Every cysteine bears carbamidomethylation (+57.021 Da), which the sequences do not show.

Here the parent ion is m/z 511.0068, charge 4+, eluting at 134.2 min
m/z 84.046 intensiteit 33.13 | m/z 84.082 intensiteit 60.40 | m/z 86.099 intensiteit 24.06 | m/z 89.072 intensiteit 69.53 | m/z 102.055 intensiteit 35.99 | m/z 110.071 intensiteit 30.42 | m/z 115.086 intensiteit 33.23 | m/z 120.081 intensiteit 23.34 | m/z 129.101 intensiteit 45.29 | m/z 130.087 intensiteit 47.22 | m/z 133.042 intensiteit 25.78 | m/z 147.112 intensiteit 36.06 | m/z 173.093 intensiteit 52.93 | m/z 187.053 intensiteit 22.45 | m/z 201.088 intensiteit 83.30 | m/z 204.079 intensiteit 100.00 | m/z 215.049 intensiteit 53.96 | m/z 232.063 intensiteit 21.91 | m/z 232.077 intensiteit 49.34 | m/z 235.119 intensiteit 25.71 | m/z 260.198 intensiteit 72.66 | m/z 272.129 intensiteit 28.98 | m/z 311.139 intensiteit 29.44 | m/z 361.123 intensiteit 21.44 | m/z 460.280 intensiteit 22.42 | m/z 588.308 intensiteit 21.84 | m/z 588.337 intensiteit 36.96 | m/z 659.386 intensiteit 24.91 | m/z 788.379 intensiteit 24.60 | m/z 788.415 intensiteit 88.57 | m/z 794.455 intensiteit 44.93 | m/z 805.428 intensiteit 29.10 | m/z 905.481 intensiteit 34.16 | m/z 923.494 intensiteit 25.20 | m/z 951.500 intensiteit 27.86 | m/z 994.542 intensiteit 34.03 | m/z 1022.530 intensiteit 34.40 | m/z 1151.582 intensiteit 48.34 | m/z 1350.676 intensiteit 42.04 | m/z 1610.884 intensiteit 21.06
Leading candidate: ACAEAFVRNPHEAQAELK (99%)
Calculated mass: 2039.9847 Da | Precursor error: +6.5 ppm | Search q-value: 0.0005 | Precursor neutral mass: 2039.998 Da | Residues whose order the peaks leave open: A1-C2, A3-E4, A5-N9, P10-H11, A15-E16
Annotation:
204.079 a2
788.415 y7
201.088 int. AE
260.198 y2
84.082 imm(K-NH3)
173.093 int. AE-CO
232.077 b2
130.087 y1-NH3
129.101 y1-H2O
588.337 y5
147.112 y1
102.055 imm(E)
1022.530 y9
905.481 y16 2+
84.046 imm(E-H2O)
110.071 imm(H)
805.428 y14 2+
272.129 int. AEA
133.042 imm(C(cam))
235.119 int. PH
659.386 y6
86.099 imm(L/I)
120.081 imm(F)
460.280 y4
361.123 int. CAE

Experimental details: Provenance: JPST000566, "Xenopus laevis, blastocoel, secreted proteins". Origin (species): Xenopus laevis. Peptides were produced with trypsin as the protease.